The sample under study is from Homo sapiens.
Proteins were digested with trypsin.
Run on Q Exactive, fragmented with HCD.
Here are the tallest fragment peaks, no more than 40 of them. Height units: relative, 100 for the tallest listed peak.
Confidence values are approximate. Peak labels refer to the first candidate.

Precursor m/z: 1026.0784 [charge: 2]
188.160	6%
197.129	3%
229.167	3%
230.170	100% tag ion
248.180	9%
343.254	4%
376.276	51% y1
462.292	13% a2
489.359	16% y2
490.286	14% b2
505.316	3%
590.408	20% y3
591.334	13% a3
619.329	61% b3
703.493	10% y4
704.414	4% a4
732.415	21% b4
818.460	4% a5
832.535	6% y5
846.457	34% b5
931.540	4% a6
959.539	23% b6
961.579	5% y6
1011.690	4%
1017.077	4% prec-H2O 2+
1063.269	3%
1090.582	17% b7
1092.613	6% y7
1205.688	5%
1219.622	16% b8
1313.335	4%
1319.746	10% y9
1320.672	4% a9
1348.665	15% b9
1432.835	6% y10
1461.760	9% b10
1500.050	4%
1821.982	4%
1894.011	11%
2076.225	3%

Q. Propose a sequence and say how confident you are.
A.
* [TMT6plex]-PYEINLMEELTLK[TMT6plex]: 0.99

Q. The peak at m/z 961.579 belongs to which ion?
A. Peak at m/z 961.579, assigned y6: the last 6 residues (EELTLK), charge 1+.

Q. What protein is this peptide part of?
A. Probable ATP-dependent RNA helicase DDX6 (DDX6, P26196), residues 295 to 307.